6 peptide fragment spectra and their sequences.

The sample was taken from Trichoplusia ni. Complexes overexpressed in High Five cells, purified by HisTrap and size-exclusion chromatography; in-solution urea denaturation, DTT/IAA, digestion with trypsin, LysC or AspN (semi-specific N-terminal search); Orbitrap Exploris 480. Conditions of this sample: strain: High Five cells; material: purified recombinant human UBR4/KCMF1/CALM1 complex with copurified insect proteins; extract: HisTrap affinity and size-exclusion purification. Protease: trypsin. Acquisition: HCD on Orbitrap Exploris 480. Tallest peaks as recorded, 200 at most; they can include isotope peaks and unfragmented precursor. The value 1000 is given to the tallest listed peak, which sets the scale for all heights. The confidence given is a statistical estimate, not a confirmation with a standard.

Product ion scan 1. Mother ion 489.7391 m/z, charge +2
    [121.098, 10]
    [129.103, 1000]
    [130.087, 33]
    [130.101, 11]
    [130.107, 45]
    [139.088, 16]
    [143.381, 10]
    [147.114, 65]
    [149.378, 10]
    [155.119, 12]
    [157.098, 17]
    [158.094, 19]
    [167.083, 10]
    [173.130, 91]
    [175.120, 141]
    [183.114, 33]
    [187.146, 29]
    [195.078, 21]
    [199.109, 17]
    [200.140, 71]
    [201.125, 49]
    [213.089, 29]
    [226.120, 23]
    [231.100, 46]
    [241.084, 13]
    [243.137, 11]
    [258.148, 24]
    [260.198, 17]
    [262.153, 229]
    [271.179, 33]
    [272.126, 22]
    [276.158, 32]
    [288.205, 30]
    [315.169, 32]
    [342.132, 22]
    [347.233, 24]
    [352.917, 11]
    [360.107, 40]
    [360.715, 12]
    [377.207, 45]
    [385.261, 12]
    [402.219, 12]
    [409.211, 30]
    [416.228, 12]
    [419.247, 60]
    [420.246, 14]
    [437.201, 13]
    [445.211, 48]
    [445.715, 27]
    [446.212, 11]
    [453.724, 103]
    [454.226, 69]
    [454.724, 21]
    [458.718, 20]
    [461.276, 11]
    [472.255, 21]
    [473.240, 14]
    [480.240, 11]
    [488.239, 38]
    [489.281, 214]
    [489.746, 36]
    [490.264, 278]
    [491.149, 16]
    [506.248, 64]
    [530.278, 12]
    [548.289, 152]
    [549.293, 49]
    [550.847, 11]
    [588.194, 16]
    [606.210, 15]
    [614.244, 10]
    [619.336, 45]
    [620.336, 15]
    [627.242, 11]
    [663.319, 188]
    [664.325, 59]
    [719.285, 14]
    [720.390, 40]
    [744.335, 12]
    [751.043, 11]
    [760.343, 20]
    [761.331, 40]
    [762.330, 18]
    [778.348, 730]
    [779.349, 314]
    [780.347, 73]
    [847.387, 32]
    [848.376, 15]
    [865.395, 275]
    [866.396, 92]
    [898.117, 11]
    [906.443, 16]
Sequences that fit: {"AKDDEMIR as its M+1 isotope": "99%"}
Assigned peaks: 778.348 y6 | 779.349 y6 M+1 | 663.319 y5 | 548.289 y4 | 175.120 y1 | 453.724 y7^2 | 780.347 y6 M+2 | 200.140 b2 | 454.226 y7^2 M+1 | 419.247 y3 | 664.325 y5 M+1 | 549.293 y4 M+1 | 445.211 y7-NH3^2 | 360.107 DDE internal | 183.114 b2-NH3 | 271.179 y2-NH3 | 315.169 b3 | 288.205 y2 | 445.715 y7-NH3^2 M+1 | 454.724 y7^2 M+2 | 158.094 y1-NH3 | 906.443 y7 | 491.149 DDEM internal | 420.246 y3 M+1 | 530.278 y4-H2O | 402.219 y3-NH3 | 446.212 y7-NH3^2 M+2 | 480.240 parent-H2O^2

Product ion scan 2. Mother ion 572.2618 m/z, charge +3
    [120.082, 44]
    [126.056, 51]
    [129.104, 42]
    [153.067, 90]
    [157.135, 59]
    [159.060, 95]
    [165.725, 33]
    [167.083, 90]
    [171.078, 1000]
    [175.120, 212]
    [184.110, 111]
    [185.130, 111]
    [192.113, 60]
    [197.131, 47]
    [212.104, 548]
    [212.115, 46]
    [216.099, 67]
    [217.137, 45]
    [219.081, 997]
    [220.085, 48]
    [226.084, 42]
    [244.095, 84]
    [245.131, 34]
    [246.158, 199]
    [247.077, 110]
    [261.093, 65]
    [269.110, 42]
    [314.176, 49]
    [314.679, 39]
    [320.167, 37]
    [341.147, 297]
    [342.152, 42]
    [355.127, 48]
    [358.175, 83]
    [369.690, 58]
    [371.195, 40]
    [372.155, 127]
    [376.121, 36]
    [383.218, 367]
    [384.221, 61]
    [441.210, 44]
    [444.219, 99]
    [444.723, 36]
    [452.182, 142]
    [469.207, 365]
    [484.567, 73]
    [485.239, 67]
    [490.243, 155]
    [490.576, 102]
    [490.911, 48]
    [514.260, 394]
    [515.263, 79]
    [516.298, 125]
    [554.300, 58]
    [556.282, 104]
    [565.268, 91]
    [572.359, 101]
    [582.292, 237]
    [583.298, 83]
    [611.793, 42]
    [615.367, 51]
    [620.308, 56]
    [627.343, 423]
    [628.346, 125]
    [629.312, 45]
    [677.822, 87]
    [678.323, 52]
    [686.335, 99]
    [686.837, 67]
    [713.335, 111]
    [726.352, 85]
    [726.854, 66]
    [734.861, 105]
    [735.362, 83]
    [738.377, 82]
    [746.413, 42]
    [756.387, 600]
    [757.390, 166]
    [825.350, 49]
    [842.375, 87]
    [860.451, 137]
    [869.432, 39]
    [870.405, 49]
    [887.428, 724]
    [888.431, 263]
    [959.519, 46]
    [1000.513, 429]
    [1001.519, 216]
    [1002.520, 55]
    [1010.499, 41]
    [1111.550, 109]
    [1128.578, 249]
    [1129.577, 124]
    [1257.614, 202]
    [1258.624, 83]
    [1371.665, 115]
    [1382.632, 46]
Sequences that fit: {"DMPNEQLMELMHAR": "99%"}
Assigned peaks: 219.081 a2 | 887.428 y7 | 756.387 y6 | 212.104 PN internal | 1000.513 y8 | 627.343 y5 | 514.260 y4 | 383.218 y3 | 469.207 PNEQ internal | 341.147 PNE internal | 888.431 y7 M+1 | 1128.578 y9 | 582.292 PNEQL internal | 1001.519 y8 M+1 | 175.120 y1 | 1257.614 y10 | 246.158 y2 | 757.390 y6 M+1 | 490.243 y12^3 | 372.155 NEQ internal | 628.346 y5 M+1 | 1129.577 y9 M+1 | 1371.665 y11 | 184.110 PN-CO internal | 713.335 PNEQLM internal | 247.077 b2 | 1111.550 y9-NH3 | 734.861 y12^2 | 556.282 y9-NH3^2 | 490.576 y12^3 M+1 | 686.335 y11^2 | 444.219 y7^2 | 677.822 y11-NH3^2 | 726.352 y12-NH3^2 | 244.095 NE internal | 583.298 PNEQL internal M+1 | 1258.624 y10 M+1 | 735.362 y12^2 M+1 | 738.377 y6-H2O | 515.263 y4 M+1 | 485.239 NEQL internal | 216.099 NE-CO internal | 686.837 y11^2 M+1 | 726.854 y12-NH3^2 M+1 | 261.093 ME internal | 384.221 y3 M+1 | 192.113 y3^2 | 369.690 y6-H2O^2 | 620.308 y10-H2O^2 | 1002.520 y8 M+2 | 678.323 y11-NH3^2 M+1 | 870.405 y7-NH3 | 314.176 y5^2 | 220.085 a2 M+1 | 490.911 y12^3 M+2 | 629.312 y10^2 | 226.084 NE-H2O internal | 269.110 MH internal | 342.152 PNE internal M+1 | 371.195 EQL internal | 314.679 y5^2 M+1 | 444.723 y7^2 M+1

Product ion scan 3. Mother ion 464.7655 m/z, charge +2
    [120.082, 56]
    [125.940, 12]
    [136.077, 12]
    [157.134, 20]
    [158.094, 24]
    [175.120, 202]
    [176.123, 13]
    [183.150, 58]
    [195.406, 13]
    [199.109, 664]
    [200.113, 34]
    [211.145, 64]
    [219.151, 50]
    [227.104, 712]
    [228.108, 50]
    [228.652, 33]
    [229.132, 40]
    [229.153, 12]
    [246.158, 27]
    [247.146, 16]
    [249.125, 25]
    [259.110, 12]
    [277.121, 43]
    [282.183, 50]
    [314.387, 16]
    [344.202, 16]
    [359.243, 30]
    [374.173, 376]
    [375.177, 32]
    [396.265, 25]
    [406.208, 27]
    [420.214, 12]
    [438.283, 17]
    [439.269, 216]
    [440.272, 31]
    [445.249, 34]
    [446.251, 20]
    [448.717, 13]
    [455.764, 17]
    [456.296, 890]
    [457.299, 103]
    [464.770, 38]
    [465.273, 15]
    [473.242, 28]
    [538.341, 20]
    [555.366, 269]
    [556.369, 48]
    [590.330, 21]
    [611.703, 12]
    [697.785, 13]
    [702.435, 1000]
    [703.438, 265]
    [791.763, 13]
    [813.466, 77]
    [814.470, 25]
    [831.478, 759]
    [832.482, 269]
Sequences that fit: {"PEFVPLAR": "99%"}
Assigned peaks: 702.435 y6 | 456.296 y4 | 831.478 y7 | 227.104 b2 | 199.109 a2 | 374.173 b3 | 555.366 y5 | 832.482 y7 M+1 | 703.438 y6 M+1 | 439.269 y4-NH3 | 175.120 y1 | 457.299 y4 M+1 | 813.466 y7-H2O | 211.145 PL internal | 183.150 PL-CO internal | 120.082 immonium F | 282.183 PLA internal | 219.151 FV-CO internal | 228.108 b2 M+1 | 556.369 y5 M+1 | 277.121 EF internal | 229.132 y2-NH3 | 464.770 parent^2 | 445.249 a4 | 200.113 a2 M+1 | 228.652 y4^2 | 375.177 b3 M+1 | 440.272 y4-NH3 M+1 | 359.243 y3 | 473.242 b4 | 246.158 y2 | 249.125 EF-CO internal | 814.470 y7-H2O M+1 | 158.094 y1-NH3 | 446.251 a4 M+1 | 538.341 y5-NH3 | 438.283 y4-H2O | 455.764 parent-H2O^2 | 344.202 FVP internal | 247.146 FV internal | 465.273 parent^2 M+1 | 176.123 y1 M+1 | 229.153 y4^2 M+1 | 259.110 EF-H2O internal

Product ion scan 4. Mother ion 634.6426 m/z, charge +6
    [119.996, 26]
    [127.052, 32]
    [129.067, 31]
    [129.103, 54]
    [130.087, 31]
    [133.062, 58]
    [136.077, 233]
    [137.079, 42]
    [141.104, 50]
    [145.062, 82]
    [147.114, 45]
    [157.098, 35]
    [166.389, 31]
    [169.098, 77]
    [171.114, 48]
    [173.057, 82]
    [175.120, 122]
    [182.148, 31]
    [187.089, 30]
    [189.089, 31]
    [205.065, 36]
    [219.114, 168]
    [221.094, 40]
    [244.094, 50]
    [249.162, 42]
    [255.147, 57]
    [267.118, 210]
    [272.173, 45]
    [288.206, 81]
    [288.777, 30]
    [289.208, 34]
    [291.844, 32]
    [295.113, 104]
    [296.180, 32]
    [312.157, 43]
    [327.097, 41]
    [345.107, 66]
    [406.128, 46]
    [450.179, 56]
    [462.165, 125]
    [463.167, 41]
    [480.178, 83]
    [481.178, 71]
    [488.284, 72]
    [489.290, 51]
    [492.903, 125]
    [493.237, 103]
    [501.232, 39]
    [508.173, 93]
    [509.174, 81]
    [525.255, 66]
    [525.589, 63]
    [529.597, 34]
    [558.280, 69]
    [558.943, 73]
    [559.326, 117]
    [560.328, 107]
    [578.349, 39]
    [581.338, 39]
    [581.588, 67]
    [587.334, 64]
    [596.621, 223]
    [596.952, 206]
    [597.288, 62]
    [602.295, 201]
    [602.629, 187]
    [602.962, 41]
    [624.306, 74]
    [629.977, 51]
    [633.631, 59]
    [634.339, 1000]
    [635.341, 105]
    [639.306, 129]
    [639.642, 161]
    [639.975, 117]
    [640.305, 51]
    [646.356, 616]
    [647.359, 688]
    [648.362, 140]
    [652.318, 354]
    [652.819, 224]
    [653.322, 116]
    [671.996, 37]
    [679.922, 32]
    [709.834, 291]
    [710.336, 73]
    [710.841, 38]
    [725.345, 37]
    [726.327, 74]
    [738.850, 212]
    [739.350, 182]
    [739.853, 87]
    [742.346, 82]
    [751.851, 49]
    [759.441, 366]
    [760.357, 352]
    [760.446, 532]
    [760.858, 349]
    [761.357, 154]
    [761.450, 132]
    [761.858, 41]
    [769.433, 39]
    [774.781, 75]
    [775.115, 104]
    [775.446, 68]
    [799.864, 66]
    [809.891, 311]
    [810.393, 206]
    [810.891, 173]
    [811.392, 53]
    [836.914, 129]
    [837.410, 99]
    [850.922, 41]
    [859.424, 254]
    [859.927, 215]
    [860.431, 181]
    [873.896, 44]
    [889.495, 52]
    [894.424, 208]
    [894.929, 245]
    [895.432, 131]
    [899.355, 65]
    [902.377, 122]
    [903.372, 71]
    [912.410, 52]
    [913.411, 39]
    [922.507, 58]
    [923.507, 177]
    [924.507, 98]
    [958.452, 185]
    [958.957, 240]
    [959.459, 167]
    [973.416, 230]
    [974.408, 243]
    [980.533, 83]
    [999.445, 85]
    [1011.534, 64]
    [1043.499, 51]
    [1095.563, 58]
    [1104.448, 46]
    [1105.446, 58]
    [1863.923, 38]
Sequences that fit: {"NSHDKSDDPNRPLPVDQPAVVTDGMENREPFAPR as its M+2 isotope": "90%"}
Assigned peaks: 652.318 y11^2 | 760.357 y13^2 | 760.858 y13^2 M+1 | 809.891 y14^2 | 709.834 y12^2 | 859.424 y15^2 | 894.929 b16^2 M+1 | 958.957 b17^2 M+1 | 652.819 y11^2 M+1 | 596.621 b16^3 | 859.927 y15^2 M+1 | 738.850 b13^2 | 894.424 b16^2 | 596.952 b16^3 M+1 | 810.393 y14^2 M+1 | 958.452 b17^2 | 739.350 b13^2 M+1 | 860.431 y15^2 M+2 | 810.891 y14^2 M+2 | 959.459 b17^2 M+2 | 639.642 b17^3 M+1 | 761.357 y13^2 M+2 | 895.432 b16^2 M+2 | 836.914 b15^2 | 639.306 b17^3 | 492.903 b13^3 | 175.120 y1 | 639.975 b17^3 M+2 | 653.322 y11^2 M+2 | 493.237 b13^3 M+1 | 837.410 b15^2 M+1 | 739.853 b13^2 M+2 | 710.336 y12^2 M+1 | 525.255 b14^3 | 899.355 b8 | 587.334 y5 | 525.589 b14^3 M+1 | 597.288 b16^3 M+2 | 255.147 y2-NH3 | 450.179 b8^2 | 811.392 y14^2 M+3 | 640.305 b17^3 M+3 | 751.851 y13-NH3^2 | 272.173 y2 | 312.157 PVD internal | 761.858 y13^2 M+3 | 578.349 PNRPL internal | 710.841 y12^2 M+2 | 671.996 y18^3

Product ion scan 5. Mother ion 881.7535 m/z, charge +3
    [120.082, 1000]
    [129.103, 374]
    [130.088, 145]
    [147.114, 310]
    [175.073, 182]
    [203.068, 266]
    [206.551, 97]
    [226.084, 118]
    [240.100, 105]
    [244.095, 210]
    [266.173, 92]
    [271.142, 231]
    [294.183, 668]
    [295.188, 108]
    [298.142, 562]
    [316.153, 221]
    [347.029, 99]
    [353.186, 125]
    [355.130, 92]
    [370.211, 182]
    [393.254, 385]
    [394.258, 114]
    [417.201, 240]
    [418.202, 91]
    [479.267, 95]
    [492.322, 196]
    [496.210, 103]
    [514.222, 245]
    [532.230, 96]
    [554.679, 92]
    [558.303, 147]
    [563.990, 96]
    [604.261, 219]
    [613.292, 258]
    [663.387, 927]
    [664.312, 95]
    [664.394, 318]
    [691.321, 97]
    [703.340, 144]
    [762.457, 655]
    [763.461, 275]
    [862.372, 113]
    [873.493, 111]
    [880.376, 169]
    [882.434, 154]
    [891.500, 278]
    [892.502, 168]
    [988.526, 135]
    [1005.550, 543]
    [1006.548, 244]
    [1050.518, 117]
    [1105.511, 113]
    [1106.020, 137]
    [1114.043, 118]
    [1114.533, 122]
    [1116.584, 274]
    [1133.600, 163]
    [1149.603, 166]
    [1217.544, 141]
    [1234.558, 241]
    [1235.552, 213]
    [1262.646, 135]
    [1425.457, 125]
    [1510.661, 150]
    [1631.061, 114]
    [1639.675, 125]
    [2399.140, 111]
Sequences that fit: {"DSLTDVSKN[+0.9840]GSEFEQNEVGNVVFK": "90%"}
Assigned peaks: 120.082 immonium F | 663.387 y6 | 294.183 y2 | 762.457 y7 | 298.142 b3-H2O | 1005.550 y9 | 393.254 y3 | 129.103 y1-H2O | 664.394 y6 M+1 | 147.114 y1 | 891.500 y8 | 763.461 y7 M+1 | 1116.584 y10-NH3 | 203.068 b2 | 613.292 b6-H2O | 514.222 b5-H2O | 1006.548 y9 M+1 | 1234.558 b12 | 417.201 b4 | 271.142 VGN internal | 316.153 b3 | 1235.552 b12 M+1 | 244.095 NE internal | 492.322 y4 | 370.211 VGNV internal | 175.073 a2 | 892.502 y8 M+1 | 1133.600 y10 | 1510.661 b14 | 558.303 y10-H2O^2 | 130.088 y1-NH3 | 1262.646 y11 | 988.526 y9-NH3 | 226.084 NE-H2O internal | 1114.043 y20^2 | 394.258 y3 M+1 | 1105.511 b11 | 873.493 y8-H2O | 295.188 y2 M+1 | 691.321 b13^2 | 532.230 b5 | 418.202 b4 M+1

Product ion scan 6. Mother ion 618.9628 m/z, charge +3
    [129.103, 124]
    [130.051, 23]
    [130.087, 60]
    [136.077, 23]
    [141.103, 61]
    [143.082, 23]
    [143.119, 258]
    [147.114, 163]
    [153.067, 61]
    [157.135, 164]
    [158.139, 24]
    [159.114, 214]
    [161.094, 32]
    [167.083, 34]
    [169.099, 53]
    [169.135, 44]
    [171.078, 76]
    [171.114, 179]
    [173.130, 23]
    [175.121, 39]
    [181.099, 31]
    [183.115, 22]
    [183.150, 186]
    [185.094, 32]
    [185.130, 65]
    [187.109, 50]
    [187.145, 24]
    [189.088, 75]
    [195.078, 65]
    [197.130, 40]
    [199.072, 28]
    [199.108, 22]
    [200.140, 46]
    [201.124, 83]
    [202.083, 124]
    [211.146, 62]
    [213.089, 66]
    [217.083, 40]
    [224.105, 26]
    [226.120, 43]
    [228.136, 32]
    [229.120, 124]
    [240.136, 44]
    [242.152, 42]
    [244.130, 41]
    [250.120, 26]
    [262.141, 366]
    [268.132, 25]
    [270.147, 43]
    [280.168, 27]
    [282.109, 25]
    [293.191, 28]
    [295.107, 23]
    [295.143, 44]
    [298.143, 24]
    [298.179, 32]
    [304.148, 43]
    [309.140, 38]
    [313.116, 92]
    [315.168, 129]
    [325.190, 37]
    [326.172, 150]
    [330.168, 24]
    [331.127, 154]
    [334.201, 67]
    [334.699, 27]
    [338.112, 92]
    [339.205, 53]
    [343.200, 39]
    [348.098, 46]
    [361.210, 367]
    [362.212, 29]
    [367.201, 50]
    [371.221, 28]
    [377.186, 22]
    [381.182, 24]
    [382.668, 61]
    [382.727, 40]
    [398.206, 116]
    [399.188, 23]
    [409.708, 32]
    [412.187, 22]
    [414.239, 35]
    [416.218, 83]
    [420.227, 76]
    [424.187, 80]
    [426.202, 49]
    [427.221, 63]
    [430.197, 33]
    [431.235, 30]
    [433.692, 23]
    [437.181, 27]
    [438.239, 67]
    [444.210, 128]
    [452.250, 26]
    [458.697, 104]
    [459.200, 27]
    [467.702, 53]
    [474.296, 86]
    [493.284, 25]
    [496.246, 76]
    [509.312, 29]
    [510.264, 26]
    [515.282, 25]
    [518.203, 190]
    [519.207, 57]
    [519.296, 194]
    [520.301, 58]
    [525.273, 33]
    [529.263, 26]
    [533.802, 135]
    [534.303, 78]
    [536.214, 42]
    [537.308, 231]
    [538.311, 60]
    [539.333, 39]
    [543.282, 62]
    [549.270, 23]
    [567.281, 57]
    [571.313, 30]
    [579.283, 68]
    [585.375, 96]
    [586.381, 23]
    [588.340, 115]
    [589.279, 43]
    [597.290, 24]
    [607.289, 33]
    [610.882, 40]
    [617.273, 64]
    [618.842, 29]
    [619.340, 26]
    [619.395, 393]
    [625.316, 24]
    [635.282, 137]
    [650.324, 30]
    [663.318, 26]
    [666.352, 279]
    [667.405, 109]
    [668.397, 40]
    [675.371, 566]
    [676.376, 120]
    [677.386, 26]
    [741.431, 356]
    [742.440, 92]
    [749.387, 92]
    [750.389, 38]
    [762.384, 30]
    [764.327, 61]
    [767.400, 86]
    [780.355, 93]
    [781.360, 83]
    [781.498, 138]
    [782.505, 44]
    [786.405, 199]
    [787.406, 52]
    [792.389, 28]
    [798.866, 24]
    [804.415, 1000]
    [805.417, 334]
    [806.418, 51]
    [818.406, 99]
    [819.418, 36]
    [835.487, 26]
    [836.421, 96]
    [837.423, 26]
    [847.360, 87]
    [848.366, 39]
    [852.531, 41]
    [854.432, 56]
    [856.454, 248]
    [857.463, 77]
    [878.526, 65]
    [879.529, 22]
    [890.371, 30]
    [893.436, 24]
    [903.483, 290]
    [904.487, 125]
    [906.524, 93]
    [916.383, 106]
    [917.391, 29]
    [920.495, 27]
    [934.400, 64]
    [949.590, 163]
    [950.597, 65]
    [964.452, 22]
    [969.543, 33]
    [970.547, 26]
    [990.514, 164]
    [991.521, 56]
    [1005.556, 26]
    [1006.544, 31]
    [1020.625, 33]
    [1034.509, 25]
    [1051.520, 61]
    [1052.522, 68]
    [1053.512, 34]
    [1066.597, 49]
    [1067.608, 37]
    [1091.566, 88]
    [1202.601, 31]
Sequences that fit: {"VAS[+79.9663]PTVETSVESNIVDK": "98%"}
Assigned peaks: 804.415 y7 | 675.371 y6 | 361.210 y3 | 262.141 y2 | 805.417 y7 M+1 | 903.483 y8 | 666.352 b7-H3PO4 | 143.119 a2 | 537.308 b6-H3PO4 | 159.114 SV-CO internal | 786.405 y7-H2O | 518.203 b5-H2O | 171.114 b2 | 990.514 y9 | 147.114 y1 | 331.127 ESN internal | 635.282 b6 | 315.168 SNI internal | 444.210 ESNI internal | 904.487 y8 M+1 | 129.103 y1-H2O | 229.120 VE internal | 202.083 SN internal | 676.376 y6 M+1 | 588.340 y5 | 313.116 ESN-H2O internal | 338.112 b3 | 1091.566 y10 | 847.360 b8-H2O | 474.296 y4 | 767.400 b8-H3PO4 | 201.124 TV internal | 171.078 TS-H2O internal | 189.088 TS internal | 438.239 b5-H3PO4 | 617.273 b6-H2O | 934.400 b9-H2O | 427.221 PTVE internal | 764.327 b7 | 130.087 y1-NH3 | 538.311 b6-H3PO4 M+1 | 519.207 b5-H2O M+1 | 991.521 y9 M+1 | 854.432 b9-H3PO4 | 169.099 SV-H2O internal | 787.406 y7-H2O M+1 | 806.418 y7 M+2 | 187.109 SV internal | 200.140 NI-CO internal | 240.136 b3-H3PO4 | 536.214 b5 | 244.130 y2-H2O | 217.083 ES internal | 343.200 y3-H2O | 848.366 b8-H2O M+1 | 414.239 SNIV internal | 607.289 a6 | 430.197 VESN internal | 161.094 TS-CO internal | 228.136 NI internal | 298.179 PTV internal | 181.099 PT-H2O internal | 1202.601 y11-H2O | 571.313 y5-NH3 | 362.212 y3 M+1 | 199.072 ES-H2O internal | 280.168 PTV-H2O internal | 452.250 y8^2 | 330.168 TVE internal | 173.130 TV-CO internal | 183.115 TV-H2O internal | 199.108 PT internal